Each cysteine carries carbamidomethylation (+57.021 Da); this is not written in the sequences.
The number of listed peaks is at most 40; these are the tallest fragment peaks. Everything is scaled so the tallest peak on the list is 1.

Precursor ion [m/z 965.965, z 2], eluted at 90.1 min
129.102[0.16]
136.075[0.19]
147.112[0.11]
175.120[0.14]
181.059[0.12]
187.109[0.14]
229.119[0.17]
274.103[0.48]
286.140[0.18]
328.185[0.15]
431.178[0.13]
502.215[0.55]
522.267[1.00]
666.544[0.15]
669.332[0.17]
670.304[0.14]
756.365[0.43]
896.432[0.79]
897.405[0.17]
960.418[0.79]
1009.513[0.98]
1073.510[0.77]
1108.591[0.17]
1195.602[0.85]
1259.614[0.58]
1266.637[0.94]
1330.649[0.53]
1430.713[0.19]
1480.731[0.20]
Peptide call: ASDLDVASVLGM[Oxidation]SFPSYR
Estimated probability: 99%
Formula: C84H131N21O29S
Calculated monoisotopic mass: 1929.9142 Da
Backbone bonds with an ion: 10 of 17
Protein: Uncharacterized protein (LOC101252256, A0A3Q7J365)
Residues: 647-664
Organism: Solanum lycopersicum
Order not fixed by the main ion series: A1-D3, L4-D5, S8-V9, G11-M12, P15-Y17
Matched peaks: 522.267 is y4; 1009.513 is y9-CH4SO; 960.418 is y8; 896.432 is y8-CH4SO; 1073.510 is y9; 1259.614 is y11; 502.215 is b5; 1330.649 is y12; 274.103 is b3; 756.365 is y6; 136.075 is immonium Y; 286.140 is int DVA; 229.119 is int DL; 669.332 is y5; 328.185 is int LDV; 175.120 is y1; 187.109 is int SV; 431.178 is int SDLD

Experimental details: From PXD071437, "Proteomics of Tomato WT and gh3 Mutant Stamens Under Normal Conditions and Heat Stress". The sample derives from Solanum lycopersicum. Recorded for this sample: strain: Micro-Tom; material: stamens from 10 mm floral buds. Proteins were subjected to digestion with trypsin. Instrument | Q Exactive.